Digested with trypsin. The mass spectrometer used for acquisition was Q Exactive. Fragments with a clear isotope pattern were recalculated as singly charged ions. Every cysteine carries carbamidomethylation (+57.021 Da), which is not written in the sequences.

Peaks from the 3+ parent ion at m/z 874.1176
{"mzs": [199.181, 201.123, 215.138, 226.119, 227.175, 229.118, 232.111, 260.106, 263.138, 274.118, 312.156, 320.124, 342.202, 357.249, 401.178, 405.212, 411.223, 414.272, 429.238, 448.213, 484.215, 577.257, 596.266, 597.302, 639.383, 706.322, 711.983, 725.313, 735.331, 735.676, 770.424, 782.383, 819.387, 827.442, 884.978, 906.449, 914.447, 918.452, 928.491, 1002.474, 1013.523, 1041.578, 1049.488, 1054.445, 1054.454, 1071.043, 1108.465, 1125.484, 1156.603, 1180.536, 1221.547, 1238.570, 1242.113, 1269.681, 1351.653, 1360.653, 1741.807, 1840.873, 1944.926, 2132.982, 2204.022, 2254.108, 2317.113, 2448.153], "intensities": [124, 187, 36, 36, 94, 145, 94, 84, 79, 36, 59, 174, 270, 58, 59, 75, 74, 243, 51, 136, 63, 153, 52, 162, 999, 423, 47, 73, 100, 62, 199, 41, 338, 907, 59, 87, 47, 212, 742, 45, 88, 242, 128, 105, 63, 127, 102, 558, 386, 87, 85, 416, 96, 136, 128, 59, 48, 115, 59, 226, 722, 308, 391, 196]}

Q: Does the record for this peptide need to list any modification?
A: No, none to report.

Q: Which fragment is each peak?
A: y3 +PLK (357.25), y4 +G (414.27), y6 +PQ (639.38), y7 +M (770.42), y8 +G (827.44), y9 +T (928.49), y10 +I (1041.58), y11 +D (1156.60), y12 +L (1269.68), b3 +FGD (320.12), b5 +IY (596.27), b6 +E (725.31), b9 +SNQ (1054.45), b10 +A (1125.48), b11 +I (1238.57), b12 +L (1351.65), b10-NH3 (1108.47), b11-NH3 (1221.55), int. IL-CO (199.18), int. DI-CO (201.12), int. IT (215.14), int. PQ (226.12), int. IL (227.18), int. DI (229.12), int. LLD (342.20), int. SNQA (401.18)

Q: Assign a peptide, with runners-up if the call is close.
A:
1. FGDIYESNQAILLDITGMPQGPLK [confident]

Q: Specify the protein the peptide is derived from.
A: Uncharacterized protein (NEMVEDRAFT_v1g240898, A7RV51), residues 308 to 331.